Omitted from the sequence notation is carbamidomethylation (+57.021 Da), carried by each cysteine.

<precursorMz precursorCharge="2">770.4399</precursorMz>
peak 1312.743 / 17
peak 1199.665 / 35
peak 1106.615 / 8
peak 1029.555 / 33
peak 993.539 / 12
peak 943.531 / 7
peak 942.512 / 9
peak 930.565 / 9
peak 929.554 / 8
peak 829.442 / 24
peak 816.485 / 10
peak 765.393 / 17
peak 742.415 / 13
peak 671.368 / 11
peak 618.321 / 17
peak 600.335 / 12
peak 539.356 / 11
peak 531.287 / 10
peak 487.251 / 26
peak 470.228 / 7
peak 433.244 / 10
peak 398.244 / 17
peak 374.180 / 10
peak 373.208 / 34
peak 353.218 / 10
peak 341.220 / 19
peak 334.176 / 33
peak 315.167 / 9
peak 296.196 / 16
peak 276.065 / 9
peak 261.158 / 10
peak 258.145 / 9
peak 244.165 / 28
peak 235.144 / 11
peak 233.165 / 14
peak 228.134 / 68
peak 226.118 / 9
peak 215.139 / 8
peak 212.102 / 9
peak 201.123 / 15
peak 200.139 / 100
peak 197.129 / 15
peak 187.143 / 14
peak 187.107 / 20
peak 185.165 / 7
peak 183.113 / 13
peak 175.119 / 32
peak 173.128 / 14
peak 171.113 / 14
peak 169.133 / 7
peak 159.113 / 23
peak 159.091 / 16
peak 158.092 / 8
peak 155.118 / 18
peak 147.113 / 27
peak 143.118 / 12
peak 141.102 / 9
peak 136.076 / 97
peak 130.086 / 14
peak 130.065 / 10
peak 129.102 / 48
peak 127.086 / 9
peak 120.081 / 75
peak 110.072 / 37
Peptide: NILGLSLSAALNPEK
Estimated confidence: very high
Mods: none; Molecular formula: C68H118N18O22; Precursor error: -1.0 ppm; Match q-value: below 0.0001; Protein match: methylcrotonoyl-CoA carboxylase (DPMN_115868, A0A9D4QTR7); Protein's organism: Dreissena polymorpha; Order not fixed by the main ion series: N1-I2, S6-L7, P13-E14
Ion assignments: [(147.113, "y1"), (373.208, "y3"), (487.251, "y4"), (600.335, "y5"), (671.368, "y6"), (742.415, "y7"), (829.442, "y8"), (1029.555, "y10"), (1199.665, "y12"), (1312.743, "y13"), (228.134, "b2"), (341.220, "b3"), (398.244, "b4"), (129.102, "y1-H2O"), (130.086, "y1-NH3"), (258.145, "y2-H2O"), (470.228, "y4-NH3"), (200.139, "a2")]

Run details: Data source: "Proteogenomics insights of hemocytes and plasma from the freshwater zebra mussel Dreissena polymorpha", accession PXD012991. The sample was taken from Dreissena polymorpha. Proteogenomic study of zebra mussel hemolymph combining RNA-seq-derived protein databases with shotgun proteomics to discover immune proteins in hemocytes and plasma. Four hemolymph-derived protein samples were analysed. Enzyme: trypsin. Mass spectrometer used: Q Exactive.